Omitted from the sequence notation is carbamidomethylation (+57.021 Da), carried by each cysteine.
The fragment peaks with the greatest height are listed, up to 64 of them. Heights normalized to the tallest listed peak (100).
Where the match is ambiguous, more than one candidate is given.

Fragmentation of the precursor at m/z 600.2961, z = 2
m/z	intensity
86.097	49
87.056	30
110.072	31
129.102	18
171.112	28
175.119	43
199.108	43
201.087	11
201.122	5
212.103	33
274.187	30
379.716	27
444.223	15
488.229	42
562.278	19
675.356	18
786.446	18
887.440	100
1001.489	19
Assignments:
ion	m/z
imm L/I	86.097
imm N	87.056
a2+	171.112
y1+	175.119
b2+	199.108
PN internal	212.103
y7++	444.223
y4+	562.278
y5+	675.356
y7+	887.440
y8+	1001.489
Candidate: TPNPDILCNR (almost certain)
Error: +1.0 ppm | Matched intensity: 69% | Cleavages seen: 5 of 9 | Measured neutral mass: 1198.578 Da | Order not fixed by the main ion series: T1-P2, P4-D5, L7-N9

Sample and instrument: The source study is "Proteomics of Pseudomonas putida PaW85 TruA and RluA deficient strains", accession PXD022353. The sample was sourced from Pseudomonas putida KT2440. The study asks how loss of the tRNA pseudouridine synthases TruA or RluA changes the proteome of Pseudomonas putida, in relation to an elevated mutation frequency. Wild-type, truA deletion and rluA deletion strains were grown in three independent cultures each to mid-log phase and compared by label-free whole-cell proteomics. Sample details: strain: PaW85 (KT2440 isogenic); material: whole cells; genotype: wild type; medium: M9 glucose + casamino acids; time: mid-log phase. The protein sample was treated with trypsin for digestion. Instrument: LTQ Orbitrap XL.